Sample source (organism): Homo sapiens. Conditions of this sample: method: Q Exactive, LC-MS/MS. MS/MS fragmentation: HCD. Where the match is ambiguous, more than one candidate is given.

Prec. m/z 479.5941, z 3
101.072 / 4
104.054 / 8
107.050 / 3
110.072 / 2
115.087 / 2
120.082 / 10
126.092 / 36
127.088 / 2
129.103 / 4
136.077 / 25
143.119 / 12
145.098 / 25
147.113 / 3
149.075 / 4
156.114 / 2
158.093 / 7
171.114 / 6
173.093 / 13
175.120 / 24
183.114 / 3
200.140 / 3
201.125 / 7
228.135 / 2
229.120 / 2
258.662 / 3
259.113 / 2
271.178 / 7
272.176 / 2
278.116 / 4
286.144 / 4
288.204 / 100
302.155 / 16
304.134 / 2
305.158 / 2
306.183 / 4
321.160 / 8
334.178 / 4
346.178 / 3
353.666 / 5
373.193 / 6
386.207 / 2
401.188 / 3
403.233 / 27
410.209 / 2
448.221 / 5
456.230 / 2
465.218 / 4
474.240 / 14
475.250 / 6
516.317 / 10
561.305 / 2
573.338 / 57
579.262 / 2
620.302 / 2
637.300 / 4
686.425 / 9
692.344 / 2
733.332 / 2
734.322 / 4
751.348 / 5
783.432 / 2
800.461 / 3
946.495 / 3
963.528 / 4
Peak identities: y1 175.120 | y2 288.204 | y3 403.233 | y4 516.317 | y4^2 258.662 | y5 573.338 | y6 686.425 | y7 800.461 | y8 963.528 | b4 474.240 | b5 637.300 | b6 751.348 | y1-17 158.093 | y2-17 271.178 | y3-17 386.207 | y7-17 783.432 | y8-17 946.495 | b4-18 456.230 | b6-18 733.332 | b6-17 734.322 | LG-28 internal 143.119 | LG internal 171.114 | NL-28 internal 200.140 | LD-28 internal 201.125 | NL internal 228.135 | LD internal 229.120 | YN internal 278.116 | YNLG internal 448.221 | immonium M 104.054 | immonium Y 136.077
Leading candidate: [Acetyl]-TAMKYNLGLDLR (80%); alternatively TAMK[Acetyl]YNLGLDLR (15%)
Same sequence; the site is what is uncertain.